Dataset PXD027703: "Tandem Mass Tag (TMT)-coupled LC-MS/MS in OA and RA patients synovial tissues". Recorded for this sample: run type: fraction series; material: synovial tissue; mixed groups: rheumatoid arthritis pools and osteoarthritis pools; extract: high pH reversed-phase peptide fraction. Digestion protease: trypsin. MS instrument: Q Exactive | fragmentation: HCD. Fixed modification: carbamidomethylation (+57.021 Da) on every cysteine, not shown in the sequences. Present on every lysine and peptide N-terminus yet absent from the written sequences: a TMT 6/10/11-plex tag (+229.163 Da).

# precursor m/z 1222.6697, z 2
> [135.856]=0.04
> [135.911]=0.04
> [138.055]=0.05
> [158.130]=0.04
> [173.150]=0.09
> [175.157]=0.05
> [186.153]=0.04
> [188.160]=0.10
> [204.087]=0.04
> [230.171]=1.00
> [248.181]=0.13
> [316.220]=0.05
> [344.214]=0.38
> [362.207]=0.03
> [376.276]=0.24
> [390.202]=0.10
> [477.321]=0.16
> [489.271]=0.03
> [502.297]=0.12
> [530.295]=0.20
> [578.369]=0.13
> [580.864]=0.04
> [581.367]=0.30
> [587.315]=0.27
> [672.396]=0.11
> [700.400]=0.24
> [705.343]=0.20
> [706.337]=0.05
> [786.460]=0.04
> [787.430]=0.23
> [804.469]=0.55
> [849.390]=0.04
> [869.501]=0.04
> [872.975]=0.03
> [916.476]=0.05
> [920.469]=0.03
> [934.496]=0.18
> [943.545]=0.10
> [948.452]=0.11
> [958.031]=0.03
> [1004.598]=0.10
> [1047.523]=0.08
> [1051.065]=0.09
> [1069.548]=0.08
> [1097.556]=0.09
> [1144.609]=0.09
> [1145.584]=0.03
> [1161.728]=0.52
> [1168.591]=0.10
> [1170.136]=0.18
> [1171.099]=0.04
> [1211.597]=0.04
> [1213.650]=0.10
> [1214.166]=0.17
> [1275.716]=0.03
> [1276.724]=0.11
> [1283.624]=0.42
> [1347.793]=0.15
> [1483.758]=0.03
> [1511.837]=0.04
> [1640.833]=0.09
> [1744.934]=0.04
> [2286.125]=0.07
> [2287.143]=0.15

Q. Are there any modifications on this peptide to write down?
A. No, there is none to report.

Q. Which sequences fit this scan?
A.
* NWGLSFYADKPETTK (good, 90%)

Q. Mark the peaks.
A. 230.171 [whole tag] | 316.220 [a1] | 344.214 [b1] | 376.276 [y1] | 477.321 [y2] | 502.297 [a2] | 530.295 [b2] | 578.369 [y3] | 587.315 [b3] | 700.400 [b4] | 786.460 [y5-H2O] | 787.430 [b5] | 804.469 [y5] | 872.975 [y11²⁺] | 916.476 [b6-H2O] | 934.496 [b6] | 958.031 [y13²⁺] | 1051.065 [y14²⁺] | 1097.556 [b7] | 1161.728 [y6] | 1168.591 [b8] | 1213.650 [precursor-H2O²⁺] | 1214.166 [precursor-NH3²⁺] | 1283.624 [b9] | 1347.793 [y8] | 1744.934 [y11]

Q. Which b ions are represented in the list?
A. b1, b2, b3, b4, b5, b6, b7, b8 and b9.

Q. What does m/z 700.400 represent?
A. Ion: b4. m/z: 700.400. Corresponds to the first 4 residues (NWGL), charge 1+.

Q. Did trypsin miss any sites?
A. No site was missed.